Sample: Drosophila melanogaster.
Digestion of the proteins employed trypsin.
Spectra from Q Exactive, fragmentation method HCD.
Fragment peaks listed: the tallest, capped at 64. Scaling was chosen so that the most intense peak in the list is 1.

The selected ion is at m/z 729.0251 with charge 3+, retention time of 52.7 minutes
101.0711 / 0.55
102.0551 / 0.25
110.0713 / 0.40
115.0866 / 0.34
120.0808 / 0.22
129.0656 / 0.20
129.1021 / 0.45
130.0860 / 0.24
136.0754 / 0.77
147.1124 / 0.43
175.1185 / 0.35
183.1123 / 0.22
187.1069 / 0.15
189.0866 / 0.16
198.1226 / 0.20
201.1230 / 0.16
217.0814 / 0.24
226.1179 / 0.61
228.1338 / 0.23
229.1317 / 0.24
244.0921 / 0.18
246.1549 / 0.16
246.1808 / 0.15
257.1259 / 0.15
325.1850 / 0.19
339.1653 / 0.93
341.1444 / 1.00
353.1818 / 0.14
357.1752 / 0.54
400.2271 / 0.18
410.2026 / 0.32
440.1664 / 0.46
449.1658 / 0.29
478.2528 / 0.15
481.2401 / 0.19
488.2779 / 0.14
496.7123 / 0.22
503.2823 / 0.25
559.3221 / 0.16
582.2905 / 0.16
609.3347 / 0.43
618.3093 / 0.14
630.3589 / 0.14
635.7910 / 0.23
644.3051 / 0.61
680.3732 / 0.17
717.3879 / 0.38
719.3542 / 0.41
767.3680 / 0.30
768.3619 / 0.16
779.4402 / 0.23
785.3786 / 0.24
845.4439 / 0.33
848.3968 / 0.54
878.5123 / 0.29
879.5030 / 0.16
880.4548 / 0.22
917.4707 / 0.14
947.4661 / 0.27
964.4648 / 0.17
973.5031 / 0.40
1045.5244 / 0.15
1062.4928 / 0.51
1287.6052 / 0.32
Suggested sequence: QAGLGATEGLPQDVETDEQVK (high)
Formula: C91H149N25O37 | Share of listed intensity explained: 52% | Cleavages seen: 11 of 20 | Species: Drosophila melanogaster | Neutral mass: 2184.053 Da | Residues whose order the peaks leave open: Q1-G3, L4-G9, P11-Q12, E18-Q19
Assigned peaks: 147.1124 (y1), 246.1808 (y2), 503.2823 (y4), 618.3093 (y5), 719.3542 (y6), 848.3968 (y7), 947.4661 (y8), 1062.4928 (y9), 1287.6052 (y11), 644.3051 (y11++), 257.1259 (b3), 785.3786 (b9), 129.1021 (y1-H2O), 130.0860 (y1-NH3), 635.7910 (y11-NH3++), 353.1818 (b4-NH3), 410.2026 (b5-NH3), 481.2401 (b6-NH3), 582.2905 (b7-NH3), 767.3680 (b9-H2O), 880.4548 (b10-H2O), 101.0711 (a1), 229.1317 (a3), 228.1338 (int(GLG)), 339.1653 (int(EQV-H2O)), 341.1444 (int(PQD)), 357.1752 (int(EQV)), 102.0551 (imm(E))